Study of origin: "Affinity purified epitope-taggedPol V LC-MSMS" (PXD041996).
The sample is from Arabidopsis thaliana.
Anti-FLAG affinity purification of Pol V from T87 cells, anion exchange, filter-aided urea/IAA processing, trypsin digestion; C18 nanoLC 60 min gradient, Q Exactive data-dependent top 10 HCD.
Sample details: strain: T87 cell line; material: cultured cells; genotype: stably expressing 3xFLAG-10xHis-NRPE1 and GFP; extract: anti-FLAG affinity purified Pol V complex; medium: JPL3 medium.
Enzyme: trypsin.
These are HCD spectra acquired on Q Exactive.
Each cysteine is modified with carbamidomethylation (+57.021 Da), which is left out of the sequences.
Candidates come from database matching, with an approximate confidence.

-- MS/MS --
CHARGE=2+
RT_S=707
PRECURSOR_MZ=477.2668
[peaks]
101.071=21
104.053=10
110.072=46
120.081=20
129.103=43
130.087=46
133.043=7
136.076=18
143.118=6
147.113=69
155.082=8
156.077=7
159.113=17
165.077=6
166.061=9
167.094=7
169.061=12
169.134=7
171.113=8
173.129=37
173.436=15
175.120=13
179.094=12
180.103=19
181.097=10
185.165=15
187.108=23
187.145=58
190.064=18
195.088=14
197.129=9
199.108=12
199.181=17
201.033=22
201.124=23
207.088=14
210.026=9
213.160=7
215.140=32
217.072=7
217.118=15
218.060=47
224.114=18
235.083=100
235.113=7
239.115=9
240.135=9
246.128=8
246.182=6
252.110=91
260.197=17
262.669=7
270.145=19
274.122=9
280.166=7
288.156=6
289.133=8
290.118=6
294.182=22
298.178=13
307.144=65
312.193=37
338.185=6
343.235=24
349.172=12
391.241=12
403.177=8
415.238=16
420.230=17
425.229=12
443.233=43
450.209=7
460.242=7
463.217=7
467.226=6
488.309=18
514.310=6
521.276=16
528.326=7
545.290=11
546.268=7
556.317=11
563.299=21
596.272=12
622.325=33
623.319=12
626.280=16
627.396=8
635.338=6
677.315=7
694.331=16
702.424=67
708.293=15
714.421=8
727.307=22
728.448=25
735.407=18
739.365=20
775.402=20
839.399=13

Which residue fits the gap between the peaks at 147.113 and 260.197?
gap=113.084; residue=leucine or isoleucine (L/I); residue mass=113.084

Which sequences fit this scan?
NHPTLMIK
Conf.: 99%

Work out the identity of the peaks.
147.113 y1
260.197 y2
391.241 y3
702.424 y6
252.110 b2
450.209 b4
563.299 b5
694.331 b6
129.103 y1-H2O
130.087 y1-NH3
294.182 y5-H2O^2
235.083 b2-NH3
545.290 b5-H2O
546.268 b5-NH3
677.315 b6-NH3
224.114 a2
312.193 internal-PTL
443.233 internal-PTLM
556.317 internal-PTLMI
104.053 imm M
110.072 imm H

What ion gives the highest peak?
The ion at m/z 235.083 is b2-NH3, corresponding to the first 2 residues (NH), charge 1+ after loss of ammonia.

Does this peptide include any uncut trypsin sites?
Zero.